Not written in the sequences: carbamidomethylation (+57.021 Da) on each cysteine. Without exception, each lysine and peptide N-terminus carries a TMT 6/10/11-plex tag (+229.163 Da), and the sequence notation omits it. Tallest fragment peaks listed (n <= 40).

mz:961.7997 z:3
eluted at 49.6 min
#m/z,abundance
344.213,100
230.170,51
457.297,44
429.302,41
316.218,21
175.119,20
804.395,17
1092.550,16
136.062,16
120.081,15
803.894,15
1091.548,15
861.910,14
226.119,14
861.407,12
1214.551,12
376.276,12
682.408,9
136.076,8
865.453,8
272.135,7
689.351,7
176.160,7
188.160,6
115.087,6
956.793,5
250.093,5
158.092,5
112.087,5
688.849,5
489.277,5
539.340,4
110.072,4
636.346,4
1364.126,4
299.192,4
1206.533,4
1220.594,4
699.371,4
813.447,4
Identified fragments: 112.087 = imm(R-NH3), 120.081 = imm(F), 158.092 = y1-NH3, 175.119 = y1, 226.119 = int PQ, 230.170 = intact tag, 272.135 = y2-NH3, 316.218 = a1, 344.213 = b1, 429.302 = a2, 457.297 = b2, 489.277 = y4, 636.346 = y5, 682.408 = b4, 688.849 = y11++, 689.351 = y11++ isotope, 803.894 = y13++, 804.395 = y13++ isotope, 813.447 = b5, 861.407 = y14++, 861.910 = y14++ isotope, 865.453 = y7, 1091.548 = y9, 1092.550 = y9 isotope, 1220.594 = y10
Candidate: NIPQMSFDDTEREPEQTFSLNR (secure, 99%)
Modified residues: only the fixed ones | Formula: C120[13C]4H192N33[15N]O43S | Precursor mass error: +2.3 ppm | Share of listed intensity explained: 82% | Cleavages seen: 13 of 21 | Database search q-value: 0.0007 | Protein's organism: Mus musculus | Neutral mass: 2882.377 Da

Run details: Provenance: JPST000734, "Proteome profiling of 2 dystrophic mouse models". The specimen is from Mus musculus. Conditions of this sample: strain: C57BL/6 background; material: tibialis anterior muscle; health: mixed: healthy and Duchenne muscular dystrophy models; time: 16 weeks of age; multiplexed genotypes: wild type, mdx, mdx52 (3 mice each); fraction: IEF fraction 28. Proteolysis: trypsin. MS2 spectra: HCD, acquired on Q Exactive.